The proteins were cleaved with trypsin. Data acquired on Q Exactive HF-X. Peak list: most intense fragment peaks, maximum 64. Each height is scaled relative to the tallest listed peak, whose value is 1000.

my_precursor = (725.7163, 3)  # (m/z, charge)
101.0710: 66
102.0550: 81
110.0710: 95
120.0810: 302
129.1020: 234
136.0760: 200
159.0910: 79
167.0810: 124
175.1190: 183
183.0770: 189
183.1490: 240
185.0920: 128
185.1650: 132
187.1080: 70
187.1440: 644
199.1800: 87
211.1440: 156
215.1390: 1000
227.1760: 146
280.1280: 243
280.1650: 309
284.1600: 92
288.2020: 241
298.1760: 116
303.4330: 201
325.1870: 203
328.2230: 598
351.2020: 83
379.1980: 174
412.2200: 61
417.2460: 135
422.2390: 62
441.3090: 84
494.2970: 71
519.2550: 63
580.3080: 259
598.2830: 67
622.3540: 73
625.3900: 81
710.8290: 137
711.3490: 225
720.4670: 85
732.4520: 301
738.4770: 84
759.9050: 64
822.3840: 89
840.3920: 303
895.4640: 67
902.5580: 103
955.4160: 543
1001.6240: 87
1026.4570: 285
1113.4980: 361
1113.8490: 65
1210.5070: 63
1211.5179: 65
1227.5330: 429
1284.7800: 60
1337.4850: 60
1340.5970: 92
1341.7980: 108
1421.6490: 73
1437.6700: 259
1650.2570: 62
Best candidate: TLILPSLPLNSADEMYELR
How sure: 0.99
Other possibilities: none
Modified residues: none
Theoretical neutral mass: 2174.1293 Da
Precursor error: -1.0 ppm
Backbone bonds with an ion: 15 of 18
What each peak is: 175.12 is y_1, 288.20 is y_2, 417.25 is y_3, 580.31 is y_4, 711.35 is y_5, 840.39 is y_6, 955.42 is y_7, 1026.46 is y_8, 1113.50 is y_9, 1227.53 is y_10, 1437.67 is y_12, 215.14 is b_2, 328.22 is b_3, 441.31 is b_4, 625.39 is b_6, 738.48 is b_7, 822.38 is y_6-H2O, 1210.51 is y_10-NH3, 710.83 is y_12-NH3²⁺, 720.47 is b_7-H2O, 187.14 is a_2, 167.08 is internal-PS-H2O, 183.15 is internal-LP-CO, 185.09 is internal-PS, 199.18 is internal-LI-CO, 211.14 is internal-LP, 227.18 is internal-LI, 280.17 is internal-LPS-H2O, 298.18 is internal-LPS, 325.19 is internal-PLN, 412.22 is internal-PLNS, 598.28 is internal-PLNSAD, 622.35 is internal-PSLPLN, 102.06 is Imm-E, 136.08 is Imm-Y, 1211.52 is y_10-NH3 iso1